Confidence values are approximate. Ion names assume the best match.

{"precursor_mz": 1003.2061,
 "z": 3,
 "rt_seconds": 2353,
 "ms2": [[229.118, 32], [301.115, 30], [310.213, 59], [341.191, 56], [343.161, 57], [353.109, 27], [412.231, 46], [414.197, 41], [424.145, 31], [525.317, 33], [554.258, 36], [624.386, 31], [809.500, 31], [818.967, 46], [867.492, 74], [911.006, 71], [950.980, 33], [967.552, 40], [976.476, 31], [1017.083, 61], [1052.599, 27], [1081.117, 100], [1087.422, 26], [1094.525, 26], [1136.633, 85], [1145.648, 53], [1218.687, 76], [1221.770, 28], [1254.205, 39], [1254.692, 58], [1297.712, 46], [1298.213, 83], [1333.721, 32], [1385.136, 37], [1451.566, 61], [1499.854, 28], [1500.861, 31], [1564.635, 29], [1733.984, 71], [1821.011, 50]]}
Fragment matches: y3 +HGK = 341.191, y4 +A = 412.231, y5 +I = 525.317, y6 +V = 624.386, y7 +K[Carbamidomethyl] = 809.500, y11 = 1221.770, y13 +YD = 1499.854, y14++ +H = 818.967, y15 +P = 1733.984, y15++ = 867.492, y16 +S = 1821.011, y16++ = 911.006, y17++ +I = 967.552, y18++ +V = 1017.083, y19++ +A = 1052.599, y20++ +G = 1081.117, y22++ +FQ = 1218.687, y23++ +A = 1254.205, y24++ +S = 1297.712, b2 +LD = 229.118, b3 +N = 343.161, b4 +A = 414.197, y21-NH3++ = 1136.633, b6-H2O = 554.258, int. DNA = 301.115, y24++ 13C = 1298.213, y13 13C = 1500.861
Match: LDNASAFQGAVISPHYDSLLVK[Carbamidomethyl]VIAHGK [0.90]
Modifications: carbamidomethylation on K22
Chemical formula: C136H215N37O40
Precursor error: +1.3 ppm
Intensity explained: 73%
Residues whose order the peaks leave open: L1-D2, F7-Q8, Y16-D17, S18-V21, H26-K28

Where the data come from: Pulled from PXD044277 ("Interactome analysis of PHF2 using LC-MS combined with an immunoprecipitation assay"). Sample species: Homo sapiens. Recorded for this sample: strain: HepG2; material: cells; genotype: overexpression of Flag/SBP-tagged PHF2; extract: streptavidin affinity pull-down; treatment: bait: Flag/SBP-PHF2. Protease used: trypsin. Instrument: Q Exactive (fragmentation by HCD).